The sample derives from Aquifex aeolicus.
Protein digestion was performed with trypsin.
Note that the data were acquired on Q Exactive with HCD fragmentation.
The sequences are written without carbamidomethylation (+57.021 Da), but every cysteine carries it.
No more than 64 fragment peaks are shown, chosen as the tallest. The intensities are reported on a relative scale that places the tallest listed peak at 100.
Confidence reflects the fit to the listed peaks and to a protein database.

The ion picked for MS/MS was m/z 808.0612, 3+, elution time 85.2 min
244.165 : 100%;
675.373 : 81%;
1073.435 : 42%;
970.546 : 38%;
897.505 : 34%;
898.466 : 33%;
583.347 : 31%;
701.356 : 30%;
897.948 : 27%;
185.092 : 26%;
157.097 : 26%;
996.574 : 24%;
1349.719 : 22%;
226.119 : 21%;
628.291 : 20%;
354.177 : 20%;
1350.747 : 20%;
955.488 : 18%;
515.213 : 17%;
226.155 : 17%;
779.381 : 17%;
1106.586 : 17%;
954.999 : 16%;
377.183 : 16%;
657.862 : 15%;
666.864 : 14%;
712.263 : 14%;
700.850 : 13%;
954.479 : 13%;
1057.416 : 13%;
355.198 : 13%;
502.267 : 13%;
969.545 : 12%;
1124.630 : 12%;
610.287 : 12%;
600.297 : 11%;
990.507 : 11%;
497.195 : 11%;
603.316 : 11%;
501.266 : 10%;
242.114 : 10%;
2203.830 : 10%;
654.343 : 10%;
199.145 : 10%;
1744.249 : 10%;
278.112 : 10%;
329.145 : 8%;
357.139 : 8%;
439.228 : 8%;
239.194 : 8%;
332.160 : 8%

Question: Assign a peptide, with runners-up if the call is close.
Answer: SPGSDAINDTDPQQVGKEPLEPK
Assignment confidence: firm

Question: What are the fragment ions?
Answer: 157.097 [a2] | 185.092 [b2] | 226.119 [int(PQ)] | 226.155 [y2-H2O] | 242.114 [b3] | 244.165 [y2] | 329.145 [b4] | 354.177 [int(PQQ)] | 355.198 [y3-H2O] | 357.139 [int(PGSD)] | 497.195 [b6-H2O] | 515.213 [b6] | 583.347 [y5] | 600.297 [a7] | 610.287 [b7-H2O] | 628.291 [b7] | 666.864 [y12-NH3 2+] | 675.373 [y12 2+] | 897.505 [y8] | 897.948 [y16 2+] | 954.479 [y17 2+] | 996.574 [y9] | 1073.435 [b11] | 1124.630 [y10] | 1349.719 [y12]

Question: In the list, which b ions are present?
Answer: b2, b3, b4, b6, b7 and b11.